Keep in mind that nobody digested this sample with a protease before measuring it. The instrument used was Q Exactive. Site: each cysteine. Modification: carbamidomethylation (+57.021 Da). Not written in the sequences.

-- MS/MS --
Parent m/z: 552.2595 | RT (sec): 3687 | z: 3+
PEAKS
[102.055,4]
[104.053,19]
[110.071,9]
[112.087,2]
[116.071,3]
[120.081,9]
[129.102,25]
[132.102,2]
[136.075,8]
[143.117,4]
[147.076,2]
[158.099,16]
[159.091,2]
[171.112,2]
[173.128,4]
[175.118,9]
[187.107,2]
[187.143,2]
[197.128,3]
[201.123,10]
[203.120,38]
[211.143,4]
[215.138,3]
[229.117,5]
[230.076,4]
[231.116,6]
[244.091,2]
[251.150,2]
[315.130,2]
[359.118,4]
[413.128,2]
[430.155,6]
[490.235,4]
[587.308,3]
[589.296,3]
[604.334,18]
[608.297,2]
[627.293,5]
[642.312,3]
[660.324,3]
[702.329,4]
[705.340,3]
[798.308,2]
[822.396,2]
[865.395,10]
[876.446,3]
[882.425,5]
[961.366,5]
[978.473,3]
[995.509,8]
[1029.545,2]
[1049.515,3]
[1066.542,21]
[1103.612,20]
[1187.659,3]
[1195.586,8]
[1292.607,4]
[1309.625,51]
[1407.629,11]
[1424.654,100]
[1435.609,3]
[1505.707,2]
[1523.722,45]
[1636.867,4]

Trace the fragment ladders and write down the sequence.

Precursor (3+) at m/z 552.2595: neutral mass 1653.757 Da.

y-ion series, C-terminus onward, starting at 19.018 (water plus a proton):
y1 175.118: +156.100 = R
y 604.334: +429.216 = a gap (residues unknown)
y 882.425: +278.091 = possibly D + Y, or F + M, or M + M(+15.99)
y 995.509: +113.084 = L/I
y 1066.542: +71.033 = A
y 1195.586: +129.044 = E
y 1309.625: +114.039 = N
y 1424.654: +115.029 = D
y 1523.722: +99.068 = V
End of the y ladder to MH+: 131.04 = M

The steps fix MVDNEAL[278.091][429.216]R, where a mass stands for residues that they leave open. L stands for leucine or isoleucine, which have the same mass.

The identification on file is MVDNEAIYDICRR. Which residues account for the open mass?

The gap of 278.091 is YD, calculated 278.090.
The gap of 429.216 is IC[+57.0215]R, calculated 429.216.
Peptide mass: 1653.760 Da (calculated).

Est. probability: 99%
What each peak is:
mz,ion
102.055,imm(E)
104.053,imm(M)
112.087,imm(R-NH3)
136.075,imm(Y)
175.118,y1
201.123,int. DI-CO
203.120,a2
229.117,int. DI
230.076,int. DN
231.116,b2
244.091,int. NE
315.130,int. NEA
359.118,int. DNE
430.155,int. DNEA
587.308,y4-NH3
589.296,y9-H2O 2+
604.334,y4
702.329,y5-NH3
865.395,y6-NH3
882.425,y6
978.473,y7-NH3
995.509,y7
1049.515,y8-NH3
1066.542,y8
1195.586,y9
1292.607,y10-NH3
1309.625,y10
1407.629,y11-NH3
1424.654,y11
1505.707,y12-H2O
1523.722,y12